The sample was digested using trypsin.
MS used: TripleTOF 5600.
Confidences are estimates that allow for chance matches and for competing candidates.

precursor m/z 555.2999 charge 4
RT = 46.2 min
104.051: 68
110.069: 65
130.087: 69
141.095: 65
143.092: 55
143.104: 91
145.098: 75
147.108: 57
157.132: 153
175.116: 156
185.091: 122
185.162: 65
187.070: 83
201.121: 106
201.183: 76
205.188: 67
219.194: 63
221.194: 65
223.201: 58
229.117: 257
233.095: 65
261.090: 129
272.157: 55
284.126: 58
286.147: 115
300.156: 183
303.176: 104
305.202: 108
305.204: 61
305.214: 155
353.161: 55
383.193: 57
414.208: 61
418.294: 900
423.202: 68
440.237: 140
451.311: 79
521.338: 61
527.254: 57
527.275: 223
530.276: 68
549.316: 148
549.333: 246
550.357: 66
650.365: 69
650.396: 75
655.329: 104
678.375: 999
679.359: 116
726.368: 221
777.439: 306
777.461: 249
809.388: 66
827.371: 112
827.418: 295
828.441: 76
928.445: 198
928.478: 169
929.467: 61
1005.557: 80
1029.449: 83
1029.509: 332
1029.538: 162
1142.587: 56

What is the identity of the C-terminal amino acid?
Arginine [R].

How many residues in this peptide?
Peptide length = 17 residues.

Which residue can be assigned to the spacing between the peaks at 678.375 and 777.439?
The step is 99.064; valine (V) has residue mass 99.068 and matches it.

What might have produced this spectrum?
{"(itraq8)-IMEVIDAITTTAQSHQR": 0.99}

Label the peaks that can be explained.
678.375 b3+, 418.294 b1+, 1029.509 y9+, 777.439 b4+, 827.418 y7+, 229.117 int EV, 549.333 b2+, 527.275 y4+, 726.368 y6+, 928.445 y8+, 300.156 int IDA, 175.116 y1+, 305.214 cleaved tag, 440.237 y3+, 261.090 int ME, 286.147 y2-NH3+, 201.121 int EV-CO, 303.176 y2+, 655.329 y5+, 187.070 int DA, 1005.557 b6+, 650.396 a3+, 104.051 immonium M, 423.202 y3-NH3+, 809.388 y7-H2O+, 110.069 immonium H, 233.095 int ME-CO, 414.208 y7++, 521.338 a2+, 1142.587 y10+

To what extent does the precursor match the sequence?
The theoretical m/z is 555.3005, which gives an error of -1.1 ppm.

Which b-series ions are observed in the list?
b1, b2, b3, b4 and b6.